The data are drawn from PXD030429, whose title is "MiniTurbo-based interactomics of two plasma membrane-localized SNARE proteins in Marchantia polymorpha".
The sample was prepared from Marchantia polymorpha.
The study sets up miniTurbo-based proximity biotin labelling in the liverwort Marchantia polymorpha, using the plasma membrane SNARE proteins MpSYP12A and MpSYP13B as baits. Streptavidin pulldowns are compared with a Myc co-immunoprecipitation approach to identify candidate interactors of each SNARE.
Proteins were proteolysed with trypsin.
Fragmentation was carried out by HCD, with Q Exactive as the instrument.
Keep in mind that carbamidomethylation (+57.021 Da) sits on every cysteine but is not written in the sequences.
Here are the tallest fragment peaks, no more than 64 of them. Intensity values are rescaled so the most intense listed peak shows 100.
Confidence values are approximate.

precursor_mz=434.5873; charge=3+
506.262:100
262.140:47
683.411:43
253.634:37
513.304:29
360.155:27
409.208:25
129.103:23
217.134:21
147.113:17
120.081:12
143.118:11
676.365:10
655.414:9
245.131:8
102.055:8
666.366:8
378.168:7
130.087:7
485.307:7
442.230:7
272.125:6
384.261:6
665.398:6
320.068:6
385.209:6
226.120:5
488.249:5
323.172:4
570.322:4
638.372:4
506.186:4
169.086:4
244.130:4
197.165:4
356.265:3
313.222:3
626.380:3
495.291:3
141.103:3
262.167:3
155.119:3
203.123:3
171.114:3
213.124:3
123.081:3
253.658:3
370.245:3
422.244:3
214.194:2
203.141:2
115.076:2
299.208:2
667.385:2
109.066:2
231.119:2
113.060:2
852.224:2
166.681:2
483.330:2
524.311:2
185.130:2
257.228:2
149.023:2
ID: KLAAELGIPFDK 99%
Precursor error: +0.8 ppm
Cleavages seen: 9 of 11
Species: Marchantia polymorpha
Residues whose order the peaks leave open: K1-A3
Peaks accounted for: 102.055 = imm(E) | 120.081 = imm(F) | 129.103 = y_1-H2O | 130.087 = y_1-NH3 | 143.118 = int(LG-CO) | 147.113 = y_1 | 171.114 = int(LG) | 185.130 = int(LA) | 214.194 = a_2 | 244.130 = y_2-H2O | 253.634 = y_4++ | 262.140 = y_2 | 272.125 = int(AAE) | 313.222 = b_3 | 356.265 = a_4 | 360.155 = int(PFD) | 384.261 = b_4 | 385.209 = int(LAAE) | 409.208 = y_3 | 485.307 = a_5 | 488.249 = y_4-H2O | 495.291 = b_5-H2O | 506.262 = y_4 | 513.304 = b_5 | 655.414 = a_7 | 665.398 = b_7-H2O | 676.365 = y_6 | 683.411 = b_7